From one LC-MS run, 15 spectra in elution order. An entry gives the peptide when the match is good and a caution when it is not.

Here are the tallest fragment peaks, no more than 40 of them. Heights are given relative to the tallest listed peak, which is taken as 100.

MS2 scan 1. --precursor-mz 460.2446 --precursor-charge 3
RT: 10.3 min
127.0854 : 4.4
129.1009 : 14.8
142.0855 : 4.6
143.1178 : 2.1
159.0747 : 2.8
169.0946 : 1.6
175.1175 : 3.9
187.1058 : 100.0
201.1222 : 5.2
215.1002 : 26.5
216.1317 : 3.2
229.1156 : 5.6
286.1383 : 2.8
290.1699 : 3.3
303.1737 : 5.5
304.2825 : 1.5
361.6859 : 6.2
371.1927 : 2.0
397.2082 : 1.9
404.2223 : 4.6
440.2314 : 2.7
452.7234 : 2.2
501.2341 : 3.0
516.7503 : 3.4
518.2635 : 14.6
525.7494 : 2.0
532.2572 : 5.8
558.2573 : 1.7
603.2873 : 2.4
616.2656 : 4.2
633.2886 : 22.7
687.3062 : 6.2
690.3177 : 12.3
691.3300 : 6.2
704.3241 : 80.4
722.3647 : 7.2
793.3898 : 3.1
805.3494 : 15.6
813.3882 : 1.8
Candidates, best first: none found

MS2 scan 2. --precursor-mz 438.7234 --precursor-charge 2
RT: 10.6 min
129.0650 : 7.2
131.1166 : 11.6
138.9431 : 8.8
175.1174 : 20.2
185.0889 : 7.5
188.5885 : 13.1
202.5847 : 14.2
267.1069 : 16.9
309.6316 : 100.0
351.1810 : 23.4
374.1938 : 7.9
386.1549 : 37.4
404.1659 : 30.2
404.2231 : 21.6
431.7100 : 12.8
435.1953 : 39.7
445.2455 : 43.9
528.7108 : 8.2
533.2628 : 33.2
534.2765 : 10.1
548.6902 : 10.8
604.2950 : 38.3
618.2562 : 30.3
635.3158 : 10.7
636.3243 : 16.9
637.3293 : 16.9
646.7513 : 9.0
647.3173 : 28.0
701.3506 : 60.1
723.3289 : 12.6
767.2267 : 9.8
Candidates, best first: unassigned

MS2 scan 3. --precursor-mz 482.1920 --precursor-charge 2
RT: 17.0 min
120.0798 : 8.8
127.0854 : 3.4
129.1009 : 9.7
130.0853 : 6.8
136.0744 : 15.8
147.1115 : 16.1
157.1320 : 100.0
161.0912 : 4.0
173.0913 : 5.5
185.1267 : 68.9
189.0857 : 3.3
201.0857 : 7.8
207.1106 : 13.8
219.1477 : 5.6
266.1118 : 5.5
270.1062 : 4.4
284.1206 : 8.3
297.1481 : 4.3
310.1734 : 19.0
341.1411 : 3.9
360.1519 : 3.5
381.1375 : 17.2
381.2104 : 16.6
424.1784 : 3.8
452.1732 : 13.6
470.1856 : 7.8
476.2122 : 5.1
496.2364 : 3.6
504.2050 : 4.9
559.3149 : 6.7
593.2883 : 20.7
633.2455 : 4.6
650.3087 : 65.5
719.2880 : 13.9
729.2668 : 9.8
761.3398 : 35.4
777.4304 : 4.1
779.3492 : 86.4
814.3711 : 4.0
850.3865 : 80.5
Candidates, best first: not identified

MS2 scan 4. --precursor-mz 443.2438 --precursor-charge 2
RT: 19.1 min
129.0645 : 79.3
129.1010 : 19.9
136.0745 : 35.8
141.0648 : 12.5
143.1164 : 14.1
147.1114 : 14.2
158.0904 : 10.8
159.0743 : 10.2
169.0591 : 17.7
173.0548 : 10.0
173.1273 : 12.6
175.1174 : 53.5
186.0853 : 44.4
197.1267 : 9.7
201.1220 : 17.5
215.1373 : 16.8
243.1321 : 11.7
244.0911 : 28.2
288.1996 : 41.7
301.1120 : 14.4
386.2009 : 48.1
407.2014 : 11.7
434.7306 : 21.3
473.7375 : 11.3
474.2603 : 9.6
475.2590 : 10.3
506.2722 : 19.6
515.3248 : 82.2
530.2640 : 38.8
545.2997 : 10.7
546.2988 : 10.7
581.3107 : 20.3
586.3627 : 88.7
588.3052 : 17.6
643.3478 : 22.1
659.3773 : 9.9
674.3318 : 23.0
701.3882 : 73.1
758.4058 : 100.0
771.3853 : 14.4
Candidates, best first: no peptide assigned

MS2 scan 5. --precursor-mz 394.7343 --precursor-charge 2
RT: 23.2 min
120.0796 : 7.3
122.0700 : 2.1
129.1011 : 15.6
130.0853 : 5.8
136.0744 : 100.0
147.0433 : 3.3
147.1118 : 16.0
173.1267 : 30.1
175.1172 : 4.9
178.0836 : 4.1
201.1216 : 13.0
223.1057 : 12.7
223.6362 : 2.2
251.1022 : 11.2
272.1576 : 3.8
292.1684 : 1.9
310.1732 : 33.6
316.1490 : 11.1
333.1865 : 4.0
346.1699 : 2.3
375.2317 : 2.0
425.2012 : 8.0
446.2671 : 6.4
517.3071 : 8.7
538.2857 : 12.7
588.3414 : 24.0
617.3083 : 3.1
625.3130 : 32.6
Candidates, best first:
* SLAALASR - high
What each peak is: 173.1267 -> a(2)+, 175.1172 -> y(1)+, 201.1216 -> b(2)+, 223.6362 -> y(4)++, 272.1576 -> b(3)+, 333.1865 -> y(3)+, 446.2671 -> y(4)+, 517.3071 -> y(5)+, 588.3414 -> y(6)+

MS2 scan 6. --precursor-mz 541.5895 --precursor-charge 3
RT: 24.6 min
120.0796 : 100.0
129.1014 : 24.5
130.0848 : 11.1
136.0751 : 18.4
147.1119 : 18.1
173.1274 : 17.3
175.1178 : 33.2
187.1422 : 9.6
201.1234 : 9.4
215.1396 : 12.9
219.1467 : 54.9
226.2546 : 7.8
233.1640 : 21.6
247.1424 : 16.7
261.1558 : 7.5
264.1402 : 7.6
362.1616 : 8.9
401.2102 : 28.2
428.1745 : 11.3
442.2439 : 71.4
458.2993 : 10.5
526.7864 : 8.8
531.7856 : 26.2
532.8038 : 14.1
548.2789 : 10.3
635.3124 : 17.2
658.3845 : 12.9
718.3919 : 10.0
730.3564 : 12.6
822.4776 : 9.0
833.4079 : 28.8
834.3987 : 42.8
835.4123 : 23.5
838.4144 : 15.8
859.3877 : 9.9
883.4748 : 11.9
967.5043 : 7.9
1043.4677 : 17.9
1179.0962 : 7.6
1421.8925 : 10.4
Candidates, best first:
* KTEELEEESFPER - high
What each peak is: 120.0796 -> immonium F, 175.1178 -> y(1)+, 401.2102 -> y(3)+, 548.2789 -> y(4)+, 635.3124 -> y(5)+, 730.3564 -> b(6)+, 859.3877 -> b(7)+

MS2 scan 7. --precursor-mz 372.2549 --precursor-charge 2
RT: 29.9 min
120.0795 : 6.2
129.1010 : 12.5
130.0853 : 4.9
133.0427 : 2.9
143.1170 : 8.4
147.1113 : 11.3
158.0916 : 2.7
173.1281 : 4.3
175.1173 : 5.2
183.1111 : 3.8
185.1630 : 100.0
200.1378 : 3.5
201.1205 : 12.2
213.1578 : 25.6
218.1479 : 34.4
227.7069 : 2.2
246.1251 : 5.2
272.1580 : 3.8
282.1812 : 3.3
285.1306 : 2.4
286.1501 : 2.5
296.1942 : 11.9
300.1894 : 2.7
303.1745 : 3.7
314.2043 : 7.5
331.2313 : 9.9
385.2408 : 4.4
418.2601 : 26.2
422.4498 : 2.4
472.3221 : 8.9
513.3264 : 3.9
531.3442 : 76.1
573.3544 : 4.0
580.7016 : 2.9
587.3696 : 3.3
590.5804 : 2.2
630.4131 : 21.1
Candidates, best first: unknown

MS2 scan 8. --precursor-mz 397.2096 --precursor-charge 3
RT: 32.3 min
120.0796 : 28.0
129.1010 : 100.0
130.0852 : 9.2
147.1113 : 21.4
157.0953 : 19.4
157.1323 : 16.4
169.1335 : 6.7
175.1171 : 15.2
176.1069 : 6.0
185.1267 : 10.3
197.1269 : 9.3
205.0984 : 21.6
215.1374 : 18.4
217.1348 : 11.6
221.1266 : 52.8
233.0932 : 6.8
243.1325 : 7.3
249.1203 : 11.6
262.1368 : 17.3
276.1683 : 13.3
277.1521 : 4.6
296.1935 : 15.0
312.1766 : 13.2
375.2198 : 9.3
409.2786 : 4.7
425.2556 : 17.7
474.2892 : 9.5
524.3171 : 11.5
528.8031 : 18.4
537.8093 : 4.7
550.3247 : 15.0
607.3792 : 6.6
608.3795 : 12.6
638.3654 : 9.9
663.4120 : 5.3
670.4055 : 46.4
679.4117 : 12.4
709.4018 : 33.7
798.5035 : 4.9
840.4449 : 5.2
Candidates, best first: unidentified

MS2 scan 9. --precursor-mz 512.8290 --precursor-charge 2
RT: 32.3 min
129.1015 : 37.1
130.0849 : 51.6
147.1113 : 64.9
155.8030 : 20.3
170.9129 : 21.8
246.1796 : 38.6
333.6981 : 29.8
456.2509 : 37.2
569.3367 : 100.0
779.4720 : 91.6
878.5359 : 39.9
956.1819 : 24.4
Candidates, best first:
* RALDIPLVK - high
What each peak is: 129.1015 -> y(1)-H2O+, 130.0849 -> y(1)-NH3+, 147.1113 -> y(1)+, 246.1796 -> y(2)+, 333.6981 -> b(6)++, 456.2509 -> b(4)+, 569.3367 -> b(5)+, 779.4720 -> b(7)+, 878.5359 -> b(8)+

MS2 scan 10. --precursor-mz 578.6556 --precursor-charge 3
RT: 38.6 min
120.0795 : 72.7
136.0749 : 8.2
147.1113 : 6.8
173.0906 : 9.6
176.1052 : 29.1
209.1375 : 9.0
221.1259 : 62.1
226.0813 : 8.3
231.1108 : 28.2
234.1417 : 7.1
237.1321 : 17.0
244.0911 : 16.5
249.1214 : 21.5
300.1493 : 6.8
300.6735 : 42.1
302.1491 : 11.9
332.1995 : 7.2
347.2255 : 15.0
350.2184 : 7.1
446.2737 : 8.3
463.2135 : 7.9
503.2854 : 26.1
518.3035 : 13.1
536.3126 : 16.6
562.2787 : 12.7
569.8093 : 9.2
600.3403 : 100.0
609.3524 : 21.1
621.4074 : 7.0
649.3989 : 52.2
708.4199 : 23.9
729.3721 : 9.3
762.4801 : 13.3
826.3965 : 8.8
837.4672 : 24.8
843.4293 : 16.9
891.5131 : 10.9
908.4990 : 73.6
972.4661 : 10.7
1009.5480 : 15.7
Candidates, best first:
* EIRESVEELLFKNK - low
What each peak is: 120.0795 -> immonium F, 147.1113 -> y(1)+, 446.2737 -> y(7)++, 503.2854 -> int. ELLF, 518.3035 -> y(4)-H2O+, 536.3126 -> y(4)+, 649.3989 -> y(5)+, 762.4801 -> y(6)+, 826.3965 -> b(7)-NH3+, 843.4293 -> b(7)+, 891.5131 -> y(7)+, 972.4661 -> b(8)+
Probably co-isolated: FTAEVYVLSK, charge 2, m/z 578.82; its peaks: 234.1417 -> y(2)+, 249.1214 -> b(2)+, 347.2255 -> y(3)+, 609.3524 -> y(5)+, 708.4199 -> y(6)+, 837.4672 -> y(7)+, 908.4990 -> y(8)+, 1009.5480 -> y(9)+

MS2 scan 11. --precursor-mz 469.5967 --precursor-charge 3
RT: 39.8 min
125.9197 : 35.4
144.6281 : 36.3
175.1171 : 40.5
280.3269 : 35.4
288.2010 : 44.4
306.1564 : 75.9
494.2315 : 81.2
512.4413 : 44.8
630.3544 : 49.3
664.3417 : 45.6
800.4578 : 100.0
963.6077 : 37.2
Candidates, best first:
* HENIIGINDIIR - high
What each peak is: 175.1171 -> y(1)+, 288.2010 -> y(2)+, 494.2315 -> b(4)+, 630.3544 -> y(5)+, 664.3417 -> b(6)+, 800.4578 -> y(7)+

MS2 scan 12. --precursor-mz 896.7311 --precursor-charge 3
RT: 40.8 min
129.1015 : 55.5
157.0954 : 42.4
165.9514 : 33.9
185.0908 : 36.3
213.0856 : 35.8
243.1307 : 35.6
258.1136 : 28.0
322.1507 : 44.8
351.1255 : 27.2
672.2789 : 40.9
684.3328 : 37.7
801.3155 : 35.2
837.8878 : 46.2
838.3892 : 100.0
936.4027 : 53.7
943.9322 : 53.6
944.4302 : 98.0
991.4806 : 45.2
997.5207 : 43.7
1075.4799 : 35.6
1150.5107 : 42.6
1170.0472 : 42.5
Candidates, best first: no peptide assigned

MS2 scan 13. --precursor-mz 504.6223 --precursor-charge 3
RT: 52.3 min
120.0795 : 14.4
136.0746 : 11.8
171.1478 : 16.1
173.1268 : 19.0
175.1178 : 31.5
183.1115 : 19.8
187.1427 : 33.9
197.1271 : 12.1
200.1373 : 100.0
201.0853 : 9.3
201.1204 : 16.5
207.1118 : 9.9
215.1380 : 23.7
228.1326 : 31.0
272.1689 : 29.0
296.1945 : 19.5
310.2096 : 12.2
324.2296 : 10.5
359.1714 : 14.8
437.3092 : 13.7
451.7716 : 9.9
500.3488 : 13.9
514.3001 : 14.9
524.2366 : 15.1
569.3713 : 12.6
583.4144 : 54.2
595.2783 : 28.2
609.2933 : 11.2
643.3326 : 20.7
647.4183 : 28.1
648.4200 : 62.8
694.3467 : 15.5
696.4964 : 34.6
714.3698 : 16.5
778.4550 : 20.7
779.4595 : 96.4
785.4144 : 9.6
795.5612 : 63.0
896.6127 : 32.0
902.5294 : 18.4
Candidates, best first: no confident match

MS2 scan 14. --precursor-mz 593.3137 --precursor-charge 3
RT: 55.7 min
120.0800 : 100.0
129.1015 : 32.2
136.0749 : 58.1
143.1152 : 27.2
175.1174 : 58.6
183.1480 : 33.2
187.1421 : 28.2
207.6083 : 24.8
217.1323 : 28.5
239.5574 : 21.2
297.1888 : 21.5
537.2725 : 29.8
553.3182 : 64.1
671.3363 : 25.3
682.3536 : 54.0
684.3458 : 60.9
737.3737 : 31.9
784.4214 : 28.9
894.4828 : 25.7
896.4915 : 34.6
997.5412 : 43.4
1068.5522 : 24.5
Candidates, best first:
* KPDDLPAFPLFSAFGR - high
What each peak is: 120.0800 -> immonium F, 175.1174 -> y(1)+, 537.2725 -> y(5)+, 684.3458 -> y(6)+, 737.3737 -> b(7)+, 894.4828 -> y(8)+

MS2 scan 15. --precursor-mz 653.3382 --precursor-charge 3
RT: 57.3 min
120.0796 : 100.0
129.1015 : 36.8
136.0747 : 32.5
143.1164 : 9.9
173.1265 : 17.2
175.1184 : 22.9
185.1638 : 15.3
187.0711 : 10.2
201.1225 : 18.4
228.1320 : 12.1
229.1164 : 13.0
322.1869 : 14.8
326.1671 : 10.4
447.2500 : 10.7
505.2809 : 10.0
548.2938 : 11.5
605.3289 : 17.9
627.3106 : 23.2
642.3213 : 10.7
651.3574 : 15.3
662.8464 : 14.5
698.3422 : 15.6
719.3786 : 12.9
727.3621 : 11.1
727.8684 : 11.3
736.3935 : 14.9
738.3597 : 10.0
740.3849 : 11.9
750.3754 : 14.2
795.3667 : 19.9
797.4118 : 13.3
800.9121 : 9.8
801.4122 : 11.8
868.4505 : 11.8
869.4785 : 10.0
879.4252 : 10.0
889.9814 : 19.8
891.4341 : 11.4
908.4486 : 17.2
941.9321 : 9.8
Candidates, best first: no confident match

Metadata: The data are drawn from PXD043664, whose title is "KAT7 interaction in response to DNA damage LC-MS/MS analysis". In terms of species, the sample is from Homo sapiens. Sample conditions: strain: HCT116; material: cells, KAT7 immunoprecipitate; extract: anti-KAT7 immunoprecipitation. The sample was digested using trypsin. Acquisition: HCD on Orbitrap Exploris 480.